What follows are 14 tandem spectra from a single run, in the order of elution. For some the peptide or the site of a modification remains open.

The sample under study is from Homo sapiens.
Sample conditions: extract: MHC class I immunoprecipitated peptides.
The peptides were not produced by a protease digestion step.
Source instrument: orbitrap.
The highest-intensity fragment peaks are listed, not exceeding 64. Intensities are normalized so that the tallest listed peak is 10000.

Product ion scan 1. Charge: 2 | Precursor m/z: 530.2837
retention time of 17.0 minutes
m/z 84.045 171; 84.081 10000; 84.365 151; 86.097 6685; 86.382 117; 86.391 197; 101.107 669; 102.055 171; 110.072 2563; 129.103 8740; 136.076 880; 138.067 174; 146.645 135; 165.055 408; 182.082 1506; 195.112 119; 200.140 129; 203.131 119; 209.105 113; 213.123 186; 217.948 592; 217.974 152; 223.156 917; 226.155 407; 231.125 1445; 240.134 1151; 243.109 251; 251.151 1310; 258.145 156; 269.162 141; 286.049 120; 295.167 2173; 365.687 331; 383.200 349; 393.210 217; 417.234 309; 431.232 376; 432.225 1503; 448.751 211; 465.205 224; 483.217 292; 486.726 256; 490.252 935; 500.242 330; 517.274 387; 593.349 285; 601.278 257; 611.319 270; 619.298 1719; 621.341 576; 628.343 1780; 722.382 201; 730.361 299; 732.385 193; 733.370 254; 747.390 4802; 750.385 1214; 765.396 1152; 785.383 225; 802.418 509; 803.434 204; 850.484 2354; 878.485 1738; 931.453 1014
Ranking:
#1 KENQKHIY (99%)
Chemical formula: C47H74N14O14
Share of listed intensity explained: 68%
Backbone bonds with an ion: 6 of 7
Source protein: Heat shock protein HSP 90-alpha (HSP90AA1, P07900)
Matched peaks: immonium E-H2O = 84.05, immonium K-NH3 = 84.08, immonium L/I = 86.10, a1 = 101.11, immonium E = 102.06, immonium H = 110.07, immonium Y = 136.08, y1 = 182.08, int HI-CO = 223.16, b2-H2O = 240.13, int NQ = 243.11, int HI = 251.15, b2 = 258.15, y2 = 295.17, b6^2 = 383.20, b7-NH3^2 = 431.23, y3 = 432.23, b4-NH3 = 483.22, b4 = 500.24, b5-NH3 = 611.32, b5 = 628.34, b6-H2O = 747.39, b6 = 765.40, y6-NH3 = 785.38, y6 = 802.42, a7 = 850.48, b7 = 878.49, y7 = 931.45

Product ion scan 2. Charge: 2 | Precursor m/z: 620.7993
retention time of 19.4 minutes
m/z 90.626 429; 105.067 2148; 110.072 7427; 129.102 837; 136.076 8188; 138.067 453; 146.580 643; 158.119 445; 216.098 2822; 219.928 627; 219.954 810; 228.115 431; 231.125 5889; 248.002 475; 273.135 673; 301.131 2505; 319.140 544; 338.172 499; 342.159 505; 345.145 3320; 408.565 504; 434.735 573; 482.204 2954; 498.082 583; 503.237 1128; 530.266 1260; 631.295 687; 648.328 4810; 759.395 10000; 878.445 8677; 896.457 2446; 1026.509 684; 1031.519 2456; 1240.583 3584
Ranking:
#1 SQMRQKHYY (99%)
Chemical formula: C54H81N17O15S
Share of listed intensity explained: 70%
Backbone bonds with an ion: 6 of 8
Source protein: Interleukin-1 receptor accessory protein-like 1 (IL1RAPL1, Q9NZN1)
Matched peaks: immonium H = 110.07, immonium Y = 136.08, b2 = 216.10, int HY-CO = 273.14, int HY = 301.13, a3 = 319.14, y2 = 345.15, y3 = 482.20, b4 = 503.24, b8^2 = 530.27, b5 = 631.30, b6 = 759.40, b7-H2O = 878.45, b7 = 896.46, prec = 1240.58

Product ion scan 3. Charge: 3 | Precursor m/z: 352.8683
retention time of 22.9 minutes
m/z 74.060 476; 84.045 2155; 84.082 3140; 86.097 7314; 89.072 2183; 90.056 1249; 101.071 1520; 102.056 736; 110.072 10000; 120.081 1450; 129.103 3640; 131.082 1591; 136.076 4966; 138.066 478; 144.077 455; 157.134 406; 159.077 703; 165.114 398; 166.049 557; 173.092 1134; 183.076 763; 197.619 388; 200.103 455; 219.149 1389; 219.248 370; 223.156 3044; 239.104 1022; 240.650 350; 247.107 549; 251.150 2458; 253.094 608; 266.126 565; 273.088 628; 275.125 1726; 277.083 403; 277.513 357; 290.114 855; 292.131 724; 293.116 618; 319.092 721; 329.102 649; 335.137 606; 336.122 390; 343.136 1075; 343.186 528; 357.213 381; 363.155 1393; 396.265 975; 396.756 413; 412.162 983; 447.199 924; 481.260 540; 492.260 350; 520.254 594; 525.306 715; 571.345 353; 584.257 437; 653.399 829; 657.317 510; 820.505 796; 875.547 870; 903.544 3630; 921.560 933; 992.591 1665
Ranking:
#1 HIKEKALM(+15.99)A (85%)
Chemical formula: C46H81N13O13S
Share of listed intensity explained: 43%
Backbone bonds with an ion: 3 of 8
Source protein: Armadillo repeat-containing X-linked protein 2 (ARMCX2, Q7L311)
Matched peaks: immonium E-H2O = 84.05, immonium K-NH3 = 84.08, immonium L/I = 86.10, y1 = 90.06, immonium E = 102.06, immonium H = 110.07, y2-CH4SO = 173.09, a2 = 223.16, b2 = 251.15, y4-CH4SO = 357.21, b7 = 820.51, b8-CH4SO = 903.54

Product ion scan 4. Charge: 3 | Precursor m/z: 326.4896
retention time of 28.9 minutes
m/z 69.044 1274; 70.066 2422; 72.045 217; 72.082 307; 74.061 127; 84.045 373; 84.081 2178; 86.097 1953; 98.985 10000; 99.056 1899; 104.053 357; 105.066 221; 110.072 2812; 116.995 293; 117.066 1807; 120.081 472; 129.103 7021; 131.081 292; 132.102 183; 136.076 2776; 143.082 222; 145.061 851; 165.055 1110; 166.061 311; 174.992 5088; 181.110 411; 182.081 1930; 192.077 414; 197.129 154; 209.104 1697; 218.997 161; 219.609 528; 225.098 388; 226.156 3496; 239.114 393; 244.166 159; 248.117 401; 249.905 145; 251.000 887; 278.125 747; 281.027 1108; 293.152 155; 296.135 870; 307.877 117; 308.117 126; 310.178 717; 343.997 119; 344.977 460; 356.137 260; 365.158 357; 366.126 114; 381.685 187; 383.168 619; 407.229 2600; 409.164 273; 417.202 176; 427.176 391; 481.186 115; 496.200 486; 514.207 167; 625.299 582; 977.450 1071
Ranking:
#1 GSAHSMPKY (99%)
Chemical formula: C42H64N12O13S
Share of listed intensity explained: 35%
Backbone bonds with an ion: 6 of 8
Source protein: Heat shock factor protein 1 (HSF1, Q00613)
Matched peaks: immonium P = 70.07, immonium K-NH3 = 84.08, immonium M = 104.05, immonium H = 110.07, a2 = 117.07, immonium Y = 136.08, b2 = 145.06, y1 = 182.08, int SAH-H2O = 278.13, y2-NH3 = 293.15, int SAH = 296.14, y2 = 310.18, int HSM = 356.14, y6^2 = 381.69, int SAHS = 383.17, y3 = 407.23, y7^2 = 417.20, int AHSM = 427.18, y5 = 625.30, prec = 977.45

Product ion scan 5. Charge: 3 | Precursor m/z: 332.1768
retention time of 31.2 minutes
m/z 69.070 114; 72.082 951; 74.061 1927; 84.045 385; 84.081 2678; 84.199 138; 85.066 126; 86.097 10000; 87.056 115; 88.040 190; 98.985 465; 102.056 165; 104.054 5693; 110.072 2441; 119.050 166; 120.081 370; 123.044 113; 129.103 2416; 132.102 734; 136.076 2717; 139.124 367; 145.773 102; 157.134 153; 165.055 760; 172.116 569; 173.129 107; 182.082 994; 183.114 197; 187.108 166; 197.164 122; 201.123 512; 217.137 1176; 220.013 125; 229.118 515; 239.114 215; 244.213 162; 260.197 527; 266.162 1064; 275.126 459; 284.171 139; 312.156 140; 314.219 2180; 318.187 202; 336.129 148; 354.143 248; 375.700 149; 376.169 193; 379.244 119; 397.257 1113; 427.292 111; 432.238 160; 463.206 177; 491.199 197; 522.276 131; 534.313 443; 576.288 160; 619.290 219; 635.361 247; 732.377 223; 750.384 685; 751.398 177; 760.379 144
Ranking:
#1 MLDTHHKL (99%)
Chemical formula: C43H71N13O12S
Share of listed intensity explained: 67%
Backbone bonds with an ion: 7 of 7
Source protein: Eukaryotic translation initiation factor 5 (EIF5, P55010)
Matched peaks: immonium T = 74.06, immonium K-NH3 = 84.08, immonium L/I = 86.10, immonium D = 88.04, immonium M = 104.05, immonium H = 110.07, y1 = 132.10, int LD-CO = 201.12, a2 = 217.14, int LD = 229.12, int TH = 239.11, y2 = 260.20, int HK = 266.16, int HH = 275.13, y5^2 = 318.19, int DTH-H2O = 336.13, int DTH = 354.14, y6^2 = 375.70, y3-H2O = 379.24, y3 = 397.26, y7^2 = 432.24, int DTHH = 491.20, y4 = 534.31, y5 = 635.36, y6-H2O = 732.38, y6 = 750.38

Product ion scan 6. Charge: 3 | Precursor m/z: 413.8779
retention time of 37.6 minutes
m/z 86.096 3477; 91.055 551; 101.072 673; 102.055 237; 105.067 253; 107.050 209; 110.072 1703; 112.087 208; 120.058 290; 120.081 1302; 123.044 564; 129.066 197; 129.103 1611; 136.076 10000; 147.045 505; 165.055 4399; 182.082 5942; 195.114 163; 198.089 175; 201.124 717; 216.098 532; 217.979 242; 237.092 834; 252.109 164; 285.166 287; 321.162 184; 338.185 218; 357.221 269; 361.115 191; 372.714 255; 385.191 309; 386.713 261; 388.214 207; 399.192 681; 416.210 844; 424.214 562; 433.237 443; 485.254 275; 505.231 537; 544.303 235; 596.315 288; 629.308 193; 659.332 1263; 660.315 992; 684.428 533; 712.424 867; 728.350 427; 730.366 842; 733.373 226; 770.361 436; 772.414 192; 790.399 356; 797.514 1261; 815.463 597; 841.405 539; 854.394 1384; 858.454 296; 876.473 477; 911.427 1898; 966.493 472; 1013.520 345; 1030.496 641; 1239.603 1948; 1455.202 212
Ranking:
#1 RQMKDISQAY (99%)
Chemical formula: C52H86N16O17S
Share of listed intensity explained: 44%
Backbone bonds with an ion: 6 of 9
Source protein: Annexin A3 (ANXA3, P12429)
Matched peaks: immonium L/I = 86.10, immonium Q = 101.07, immonium R-NH3 = 112.09, immonium Y = 136.08, y1 = 182.08, int SQ-H2O = 198.09, int IS = 201.12, int SQ = 216.10, b2 = 285.17, b5-H2O^2 = 321.16, b6^2 = 386.71, a3 = 388.21, b3 = 416.21, b8-H2O^2 = 485.25, b4 = 544.30, b5 = 659.33, b6 = 772.41

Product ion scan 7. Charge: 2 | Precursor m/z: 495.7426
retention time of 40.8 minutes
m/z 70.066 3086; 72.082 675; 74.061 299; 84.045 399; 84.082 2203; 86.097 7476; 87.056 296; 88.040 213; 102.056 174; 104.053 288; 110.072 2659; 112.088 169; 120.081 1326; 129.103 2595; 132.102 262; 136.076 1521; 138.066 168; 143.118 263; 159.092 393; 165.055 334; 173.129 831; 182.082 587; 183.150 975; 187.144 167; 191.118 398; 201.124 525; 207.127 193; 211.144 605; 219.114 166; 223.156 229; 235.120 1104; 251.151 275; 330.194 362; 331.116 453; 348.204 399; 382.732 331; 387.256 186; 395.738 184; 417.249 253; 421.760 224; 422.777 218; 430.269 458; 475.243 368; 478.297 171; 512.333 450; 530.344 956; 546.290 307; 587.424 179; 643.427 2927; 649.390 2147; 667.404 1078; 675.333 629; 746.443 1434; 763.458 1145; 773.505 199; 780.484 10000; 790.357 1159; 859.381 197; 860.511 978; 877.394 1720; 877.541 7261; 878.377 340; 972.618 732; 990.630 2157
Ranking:
#1 ISDEEERL (99%)
Chemical formula: C40H67N11O18
Share of listed intensity explained: 20%
Backbone bonds with an ion: 6 of 7
Source protein: Zinc finger protein SNAI2 (SNAI2, O43623)
Matched peaks: immonium E-H2O = 84.05, immonium L/I = 86.10, immonium D = 88.04, immonium E = 102.06, immonium R-NH3 = 112.09, y1 = 132.10, a2 = 173.13, b2 = 201.12, y3 = 417.25, y4 = 546.29, y5 = 675.33, y6 = 790.36, b7 = 859.38, y7 = 877.39

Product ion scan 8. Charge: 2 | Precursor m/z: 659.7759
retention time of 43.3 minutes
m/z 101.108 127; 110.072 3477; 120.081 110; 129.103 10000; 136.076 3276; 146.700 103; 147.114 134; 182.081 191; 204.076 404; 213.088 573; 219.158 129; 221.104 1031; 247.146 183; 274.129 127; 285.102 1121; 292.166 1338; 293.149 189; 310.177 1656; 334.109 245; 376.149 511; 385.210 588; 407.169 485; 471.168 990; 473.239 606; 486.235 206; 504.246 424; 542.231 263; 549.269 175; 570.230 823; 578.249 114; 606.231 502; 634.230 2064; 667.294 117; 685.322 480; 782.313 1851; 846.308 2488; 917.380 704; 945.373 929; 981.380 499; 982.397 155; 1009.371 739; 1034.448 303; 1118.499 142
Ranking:
#1 HM(+15.99)ADYPDYKY (99%)
Chemical formula: C60H79N13O19S
Share of listed intensity explained: 66%
Backbone bonds with an ion: 6 of 9
Matched peaks: immonium K = 101.11, immonium H = 110.07, immonium Y = 136.08, y1 = 182.08, int PD = 213.09, b2-CH4SO = 221.10, b2 = 285.10, y2-H2O = 292.17, y2-NH3 = 293.15, y2 = 310.18, int M(+15.99)AD = 334.11, int DYP = 376.15, b4-CH4SO = 407.17, b4 = 471.17, y3 = 473.24, int PDYK = 504.25, b5-CH4SO = 570.23, a5 = 606.23, b5 = 634.23, y5 = 685.32, b7-CH4SO = 782.31, b7 = 846.31, b8-CH4SO = 945.37, a8 = 981.38, b8 = 1009.37, y8 = 1034.45

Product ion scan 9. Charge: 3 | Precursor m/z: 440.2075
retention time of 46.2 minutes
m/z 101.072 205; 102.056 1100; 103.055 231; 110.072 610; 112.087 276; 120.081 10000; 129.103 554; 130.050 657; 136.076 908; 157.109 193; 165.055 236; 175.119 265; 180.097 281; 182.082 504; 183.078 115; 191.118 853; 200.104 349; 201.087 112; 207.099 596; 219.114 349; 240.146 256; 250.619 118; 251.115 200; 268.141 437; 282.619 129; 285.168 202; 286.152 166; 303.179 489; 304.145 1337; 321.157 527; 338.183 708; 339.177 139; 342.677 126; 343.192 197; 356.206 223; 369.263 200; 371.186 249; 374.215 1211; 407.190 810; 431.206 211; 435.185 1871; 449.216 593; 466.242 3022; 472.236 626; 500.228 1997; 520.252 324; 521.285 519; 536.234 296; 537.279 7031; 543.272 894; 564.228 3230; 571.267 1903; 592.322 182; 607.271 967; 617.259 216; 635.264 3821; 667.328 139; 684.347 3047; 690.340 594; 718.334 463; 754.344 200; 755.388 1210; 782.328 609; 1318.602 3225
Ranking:
#1 RM(+15.99)MEAFAQRY (95%)
#2 RMM(+15.99)EAFAQRY (5%)
Too few site-determining ions to place the modification firmly.
Chemical formula: C56H87N17O16S2
Share of listed intensity explained: 85%
Backbone bonds with an ion: 8 of 9
Matched peaks (top candidate): immonium Q = 101.07, immonium E = 102.06, immonium R-NH3 = 112.09, immonium F = 120.08, immonium Y = 136.08, y1 = 182.08, int EA-H2O = 183.08, int AF-CO = 191.12, int AQ = 200.10, int EA = 201.09, int AF = 219.11, b2-CH4SO = 240.15, b4^2 = 282.62, int QR = 285.17, b2 = 304.15, y2-NH3 = 321.16, y2 = 338.18, y5^2 = 342.68, int AQR = 356.21, b3-CH4SO = 371.19, a3 = 407.19, b3 = 435.19, y3-NH3 = 449.22, y3 = 466.24, b4-CH4SO = 500.23, y4-NH3 = 520.25, a4 = 536.23, y4 = 537.28, b4 = 564.23, b5-CH4SO = 571.27, a5 = 607.27, b5-H2O = 617.26, b5 = 635.26, y5-NH3 = 667.33, y5 = 684.35, b6-CH4SO = 718.33, a6 = 754.34, y6 = 755.39, b6 = 782.33, prec = 1318.60

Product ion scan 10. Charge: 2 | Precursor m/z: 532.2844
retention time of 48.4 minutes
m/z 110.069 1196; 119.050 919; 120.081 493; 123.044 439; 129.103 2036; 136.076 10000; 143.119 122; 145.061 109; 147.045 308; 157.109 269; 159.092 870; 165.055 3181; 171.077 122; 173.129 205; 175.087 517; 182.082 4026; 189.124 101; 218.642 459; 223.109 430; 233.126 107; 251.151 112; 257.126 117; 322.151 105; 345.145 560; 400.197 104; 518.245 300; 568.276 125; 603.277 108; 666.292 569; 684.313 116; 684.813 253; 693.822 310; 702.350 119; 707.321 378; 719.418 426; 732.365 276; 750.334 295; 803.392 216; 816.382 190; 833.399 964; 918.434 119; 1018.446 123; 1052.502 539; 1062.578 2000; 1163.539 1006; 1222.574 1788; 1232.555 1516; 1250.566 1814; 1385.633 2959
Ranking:
#1 KGVLPSHYY (90%)
Chemical formula: C51H74N12O13
Share of listed intensity explained: 39%
Backbone bonds with an ion: 3 of 8
Source protein: Signal-transducing adaptor protein 2 (STAP2, Q9UGK3)
Matched peaks: immonium H = 110.07, immonium Y = 136.08, y1 = 182.08, int PSH = 322.15, y2 = 345.15, y5 = 666.29, b7 = 719.42

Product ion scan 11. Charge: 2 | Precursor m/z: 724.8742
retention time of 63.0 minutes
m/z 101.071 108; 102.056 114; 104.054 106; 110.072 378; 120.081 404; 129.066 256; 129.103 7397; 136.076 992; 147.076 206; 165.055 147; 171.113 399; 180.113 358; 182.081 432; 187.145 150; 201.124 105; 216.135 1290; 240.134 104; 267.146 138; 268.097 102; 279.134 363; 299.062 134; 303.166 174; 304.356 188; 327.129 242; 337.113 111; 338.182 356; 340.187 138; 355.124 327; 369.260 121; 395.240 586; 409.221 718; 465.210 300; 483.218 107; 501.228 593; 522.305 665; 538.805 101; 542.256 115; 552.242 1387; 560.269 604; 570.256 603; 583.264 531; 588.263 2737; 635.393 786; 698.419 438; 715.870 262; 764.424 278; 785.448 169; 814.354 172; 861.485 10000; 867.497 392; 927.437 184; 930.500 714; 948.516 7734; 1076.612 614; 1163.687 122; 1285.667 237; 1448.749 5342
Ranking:
#1 (-17.03)-QSSSKSPELLARY (99%)
Chemical formula: C63H101N17O22
Share of listed intensity explained: 60%
Backbone bonds with an ion: 9 of 12
Source protein: Cullin-1 (CUL1, Q13616)
Matched peaks: immonium Q = 101.07, immonium E = 102.06, immonium Y = 136.08, y1 = 182.08, int SK = 216.14, b3-H2O = 268.10, int SSK = 303.17, y2 = 338.18, int PEL = 340.19, b4-H2O = 355.12, y3 = 409.22, b5-H2O = 483.22, b5 = 501.23, y4 = 522.31, y9^2 = 538.81, a6 = 560.27, b6-H2O = 570.26, b6 = 588.26, y5 = 635.39, prec-H2O^2 = 715.87, y6 = 764.42, b8 = 814.35, y7 = 861.49, b9 = 927.44, y8-H2O = 930.50, y8 = 948.52, y9 = 1076.61

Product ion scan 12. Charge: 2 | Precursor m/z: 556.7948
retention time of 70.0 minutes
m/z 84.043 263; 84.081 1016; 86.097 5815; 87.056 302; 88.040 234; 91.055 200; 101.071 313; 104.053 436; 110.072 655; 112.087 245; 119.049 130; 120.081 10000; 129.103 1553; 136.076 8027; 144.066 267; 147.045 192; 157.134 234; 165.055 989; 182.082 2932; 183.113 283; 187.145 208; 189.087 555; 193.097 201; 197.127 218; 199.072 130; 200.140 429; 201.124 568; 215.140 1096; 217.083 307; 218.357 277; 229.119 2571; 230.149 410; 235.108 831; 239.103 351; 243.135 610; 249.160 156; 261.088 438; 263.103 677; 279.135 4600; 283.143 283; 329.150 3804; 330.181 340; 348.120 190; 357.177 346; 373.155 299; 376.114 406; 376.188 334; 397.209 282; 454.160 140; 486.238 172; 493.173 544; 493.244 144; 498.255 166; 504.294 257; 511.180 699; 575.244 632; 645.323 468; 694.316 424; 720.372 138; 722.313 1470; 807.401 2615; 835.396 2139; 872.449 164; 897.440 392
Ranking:
#1 KFLPGM(+15.99)AIGY (60%)
Matched peaks: immonium K-NH3 = 84.08, immonium L/I = 86.10, immonium M = 104.05, immonium F = 120.08, immonium Y = 136.08, y1 = 182.08, y2 = 239.10, int PGM(+15.99)A = 373.16, int PGM(+15.99)AI = 486.24
Probably mixed in: LENIFTKSY, 2+, precursor 557.79. Ions: b2 = 243.14, b3 = 357.18, y3 = 397.21, y4 = 498.26, y5 = 645.32, y7 = 872.45

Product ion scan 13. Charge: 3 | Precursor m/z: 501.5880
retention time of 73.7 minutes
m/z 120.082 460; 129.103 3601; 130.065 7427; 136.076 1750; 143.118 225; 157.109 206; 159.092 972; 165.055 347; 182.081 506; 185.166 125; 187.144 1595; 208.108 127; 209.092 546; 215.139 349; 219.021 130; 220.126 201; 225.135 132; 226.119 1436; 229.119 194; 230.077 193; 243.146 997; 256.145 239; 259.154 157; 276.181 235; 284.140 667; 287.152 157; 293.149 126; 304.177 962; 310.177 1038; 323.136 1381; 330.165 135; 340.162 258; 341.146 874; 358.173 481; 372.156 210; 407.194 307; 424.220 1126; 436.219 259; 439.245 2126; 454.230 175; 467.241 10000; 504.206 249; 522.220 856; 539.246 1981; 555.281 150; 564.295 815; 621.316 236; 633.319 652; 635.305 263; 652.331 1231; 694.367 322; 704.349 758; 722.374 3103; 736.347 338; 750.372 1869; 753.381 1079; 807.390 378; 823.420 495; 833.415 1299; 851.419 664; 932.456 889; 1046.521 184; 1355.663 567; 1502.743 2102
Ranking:
#1 RFYPWTIDNKY (99%)
Chemical formula: C73H99N17O18
Share of listed intensity explained: 65%
Backbone bonds with an ion: 9 of 10
Source protein: Alpha- and gamma-adaptin-binding protein p34 (AAGAB, Q6PD74)
Matched peaks: immonium F = 120.08, immonium Y = 136.08, immonium W = 159.09, y1 = 182.08, int TI-CO = 187.14, int TI = 215.14, int ID = 229.12, int DN = 230.08, int NK = 243.15, int PW-CO = 256.15, a2 = 276.18, int PW = 284.14, b2-NH3 = 287.15, y2-NH3 = 293.15, b2 = 304.18, y2 = 310.18, int TID = 330.17, int DNK = 358.17, y3-NH3 = 407.19, y3 = 424.22, a3 = 439.25, b3 = 467.24, y4-NH3 = 522.22, y4 = 539.25, b4 = 564.30, y5-NH3 = 635.31, y5 = 652.33, a5 = 722.37, y6-NH3 = 736.35, b5 = 750.37, y6 = 753.38, a6 = 823.42, b6-H2O = 833.42, b6 = 851.42, prec = 1502.74

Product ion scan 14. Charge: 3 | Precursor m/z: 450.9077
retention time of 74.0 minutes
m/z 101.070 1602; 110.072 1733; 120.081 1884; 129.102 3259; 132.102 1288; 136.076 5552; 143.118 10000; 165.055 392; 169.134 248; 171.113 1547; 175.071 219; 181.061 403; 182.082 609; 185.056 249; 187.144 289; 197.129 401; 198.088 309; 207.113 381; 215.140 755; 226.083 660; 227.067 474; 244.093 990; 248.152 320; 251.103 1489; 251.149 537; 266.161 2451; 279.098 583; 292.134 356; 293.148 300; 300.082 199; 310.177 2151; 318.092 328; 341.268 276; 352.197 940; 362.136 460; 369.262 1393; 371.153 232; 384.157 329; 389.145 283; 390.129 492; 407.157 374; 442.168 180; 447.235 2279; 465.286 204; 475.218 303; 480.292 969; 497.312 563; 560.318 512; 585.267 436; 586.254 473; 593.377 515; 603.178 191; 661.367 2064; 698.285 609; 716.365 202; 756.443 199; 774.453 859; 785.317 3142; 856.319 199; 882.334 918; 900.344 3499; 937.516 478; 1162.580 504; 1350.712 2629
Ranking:
#1 GLQDYLTIHKY (99%)
Chemical formula: C63H95N15O18
Share of listed intensity explained: 63%
Backbone bonds with an ion: 8 of 10
Source protein: Thyrotropin-releasing hormone-degrading ectoenzyme (TRHDE, Q9UKU6)
Matched peaks: immonium Q = 101.07, immonium H = 110.07, immonium Y = 136.08, a2 = 143.12, b2 = 171.11, y1 = 182.08, int LT-CO = 187.14, int LT-H2O = 197.13, int LT = 215.14, int QD = 244.09, int DY-CO = 251.10, int IH = 251.15, int HK = 266.16, int DY = 279.10, y2-NH3 = 293.15, y2 = 310.18, int TIH = 352.20, int QDY = 407.16, y3 = 447.24, int LTIH = 465.29, int TIHK = 480.29, y4 = 560.32, y5 = 661.37, y6-H2O = 756.44, y6 = 774.45, y7 = 937.52, y9-H2O = 1162.58, prec = 1350.71